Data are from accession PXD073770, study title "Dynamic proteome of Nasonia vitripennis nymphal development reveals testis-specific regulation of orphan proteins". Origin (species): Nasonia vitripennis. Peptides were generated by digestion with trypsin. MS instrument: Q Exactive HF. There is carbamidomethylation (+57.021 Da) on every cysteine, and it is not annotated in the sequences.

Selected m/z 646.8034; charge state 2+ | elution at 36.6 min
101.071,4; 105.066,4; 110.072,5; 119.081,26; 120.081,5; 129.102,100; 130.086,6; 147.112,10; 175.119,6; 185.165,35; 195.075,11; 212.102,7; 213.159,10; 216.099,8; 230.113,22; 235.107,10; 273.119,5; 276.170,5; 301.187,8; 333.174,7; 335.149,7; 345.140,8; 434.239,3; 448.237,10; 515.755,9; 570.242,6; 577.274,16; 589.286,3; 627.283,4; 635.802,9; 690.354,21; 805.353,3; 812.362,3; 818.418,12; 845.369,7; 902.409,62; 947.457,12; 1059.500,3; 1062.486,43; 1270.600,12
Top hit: DFKPDLEDGEK - secure
Precursor error: -0.7 ppm; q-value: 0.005; Organism: Nasonia vitripennis; Precursor neutral mass: 1291.592 Da; Order taken from the database: D5-D8, G9-E10
Ion assignments: 129.102 y1-H2O, 902.409 y8, 147.112 y1, 235.107 a2, 515.755 y9^2, 333.174 y3, 570.242 int PDLED, 130.086 y1-NH3, 120.081 immonium F, 589.286 y10^2, 805.353 y7
Probably mixed in: TQDEQLELCR/2 at m/z 646.30, with 175.119 y1, 230.113 b2, 335.149 y2, 345.140 b3, 577.274 y4, 690.354 y5, 818.418 y6, 947.457 y7, 1062.486 y8